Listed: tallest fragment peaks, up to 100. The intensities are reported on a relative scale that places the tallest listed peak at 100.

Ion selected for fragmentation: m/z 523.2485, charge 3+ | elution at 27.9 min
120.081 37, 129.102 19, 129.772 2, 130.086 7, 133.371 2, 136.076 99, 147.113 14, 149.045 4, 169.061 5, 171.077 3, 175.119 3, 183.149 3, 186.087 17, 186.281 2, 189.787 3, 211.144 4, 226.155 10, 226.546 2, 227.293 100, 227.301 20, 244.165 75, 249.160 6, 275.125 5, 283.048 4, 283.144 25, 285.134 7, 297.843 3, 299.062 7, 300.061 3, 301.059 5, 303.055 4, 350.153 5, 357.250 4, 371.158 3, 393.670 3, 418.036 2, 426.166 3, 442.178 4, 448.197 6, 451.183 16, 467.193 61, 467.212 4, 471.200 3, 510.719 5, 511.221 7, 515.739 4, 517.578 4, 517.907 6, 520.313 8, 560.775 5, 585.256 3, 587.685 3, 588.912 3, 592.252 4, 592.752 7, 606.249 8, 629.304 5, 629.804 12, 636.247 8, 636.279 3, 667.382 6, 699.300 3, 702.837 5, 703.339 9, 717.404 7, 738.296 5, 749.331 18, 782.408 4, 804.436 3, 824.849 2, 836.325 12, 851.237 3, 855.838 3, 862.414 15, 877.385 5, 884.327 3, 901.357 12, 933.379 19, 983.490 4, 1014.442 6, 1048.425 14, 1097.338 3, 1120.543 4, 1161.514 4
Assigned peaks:
m/z 147.113: y1+ +K
m/z 244.165: y2+ +P
m/z 357.250: y3+ +I
m/z 520.313: y4+ +Y
m/z 667.382: y5+ +F
m/z 782.408: y6+ +D
m/z 983.490: y8+ +NS
m/z 1120.543: y9+ +H
m/z 560.775: y9++
m/z 629.304: y10++ +H
m/z 702.837: y11++ +F
m/z 448.197: b3+ +YFH
m/z 585.256: b4+ +H
m/z 699.300: b5+ +N
m/z 350.153: b5++
m/z 393.670: b6++ +S
m/z 901.357: b7+ +D
m/z 451.183: b7++
m/z 1048.425: b8+ +F
m/z 606.249: b9++ +Y
m/z 129.102: y1-H2O+
m/z 130.086: y1-NH3+
m/z 226.155: y2-H2O+
m/z 884.327: b7-NH3+
m/z 442.178: b7-H2O++
m/z 283.144: a2+
m/z 517.578: p-NH3+++
m/z 183.149: internal-IP-CO
m/z 211.144: internal-IP
m/z 275.125: internal-HH
m/z 285.134: internal-FH
m/z 426.166: internal-DFY
m/z 120.081: immonium F
m/z 136.076: immonium Y
m/z 517.907: p-NH3+++ isotope
m/z 703.339: y11++ isotope
Likeliest peptide: YFHHNSDFYIPK
Match confidence: 99%
Modified residues: none | Precursor error: -1.2 ppm | Bond coverage: 11 of 11 | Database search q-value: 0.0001 | Protein match: Low affinity immunoglobulin gamma Fc region receptor III-A (FCGR3A, P08637) | Order taken from the database: none

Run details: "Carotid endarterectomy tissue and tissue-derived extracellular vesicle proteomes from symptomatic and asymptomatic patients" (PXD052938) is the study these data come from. Species of origin: Homo sapiens. Proteins were cut into peptides with trypsin. Acquired on Orbitrap Exploris 480 with HCD.